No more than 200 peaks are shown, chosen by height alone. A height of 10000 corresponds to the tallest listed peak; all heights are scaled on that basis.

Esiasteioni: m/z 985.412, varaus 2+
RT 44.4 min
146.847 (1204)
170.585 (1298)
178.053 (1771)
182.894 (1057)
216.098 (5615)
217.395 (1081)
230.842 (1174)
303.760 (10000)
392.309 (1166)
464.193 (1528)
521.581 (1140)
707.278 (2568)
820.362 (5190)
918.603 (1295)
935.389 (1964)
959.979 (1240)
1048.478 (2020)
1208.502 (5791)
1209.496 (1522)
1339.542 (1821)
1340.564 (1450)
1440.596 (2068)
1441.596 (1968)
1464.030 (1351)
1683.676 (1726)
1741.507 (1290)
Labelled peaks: y3+ +C[Carbamidomethyl]ER 464.193, y5+ +NE 707.278, y6+ +I 820.362, y7+ +D 935.389, y8+ +L 1048.478, y9+ +C[Carbamidomethyl] 1208.502, y10+ +M 1339.542, y11+ +T 1440.596, y13+ +DQ 1683.676, b2+ +TN 216.098, y9+ M+1 1209.496, y11+ M+1 1441.596
Sequence: TNADQTMC[Carbamidomethyl]LDINEC[Carbamidomethyl]ER
Est. probability: 99%
Other possibilities: none in contention
Molecular formula: C75H124N24O32S3
Theoretical neutral mass: 1968.7976 Da
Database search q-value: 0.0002
Protein match: Fibrillin-1 (FBN1, F7CKI7)
Taxon: Equus caballus

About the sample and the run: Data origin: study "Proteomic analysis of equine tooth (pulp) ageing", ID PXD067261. The sample was obtained from Equus caballus. Recorded for this sample: material: dental pulp of cheek tooth; extract: guanidine hydrochloride extract. Protease: trypsin. MS/MS acquired on Q Exactive HF.